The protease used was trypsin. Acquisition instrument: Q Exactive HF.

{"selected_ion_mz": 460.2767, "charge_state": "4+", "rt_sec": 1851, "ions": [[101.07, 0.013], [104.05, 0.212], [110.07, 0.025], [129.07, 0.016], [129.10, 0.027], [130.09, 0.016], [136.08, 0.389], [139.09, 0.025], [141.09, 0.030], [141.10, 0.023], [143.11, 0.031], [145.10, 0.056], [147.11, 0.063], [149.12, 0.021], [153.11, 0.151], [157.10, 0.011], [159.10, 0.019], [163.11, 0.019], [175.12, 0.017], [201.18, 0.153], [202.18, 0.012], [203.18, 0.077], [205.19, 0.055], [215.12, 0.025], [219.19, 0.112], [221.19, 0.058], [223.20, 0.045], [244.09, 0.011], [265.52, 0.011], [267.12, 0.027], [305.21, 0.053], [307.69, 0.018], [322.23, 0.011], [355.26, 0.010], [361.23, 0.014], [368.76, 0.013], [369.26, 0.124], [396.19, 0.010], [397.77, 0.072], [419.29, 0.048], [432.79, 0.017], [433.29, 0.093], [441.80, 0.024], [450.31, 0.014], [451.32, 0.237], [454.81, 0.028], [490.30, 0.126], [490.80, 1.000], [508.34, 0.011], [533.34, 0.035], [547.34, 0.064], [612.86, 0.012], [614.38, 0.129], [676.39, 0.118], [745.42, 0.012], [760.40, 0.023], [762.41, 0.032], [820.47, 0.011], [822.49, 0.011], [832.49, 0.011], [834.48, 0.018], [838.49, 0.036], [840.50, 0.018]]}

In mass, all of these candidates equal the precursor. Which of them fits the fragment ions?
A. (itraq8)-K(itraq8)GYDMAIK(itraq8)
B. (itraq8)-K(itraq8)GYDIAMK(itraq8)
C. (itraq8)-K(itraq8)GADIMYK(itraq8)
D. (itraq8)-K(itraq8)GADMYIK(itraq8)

C ((itraq8)-K(itraq8)GADIMYK(itraq8)). b and y ions matched to peaks: 3 for A, 3 for B, 10 for C and 5 for D.

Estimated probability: 99%
Ion assignments: 101.07 [int GA-CO], 104.05 [M immonium], 129.07 [int GA], 136.08 [Y immonium], 244.09 [int GAD], 307.69 [y2++], 369.26 [b1++], 397.77 [b2++], 433.29 [b3++], 451.32 [y1], 490.80 [b4++], 547.34 [b5++], 612.86 [b6++], 614.38 [y2], 745.42 [y3]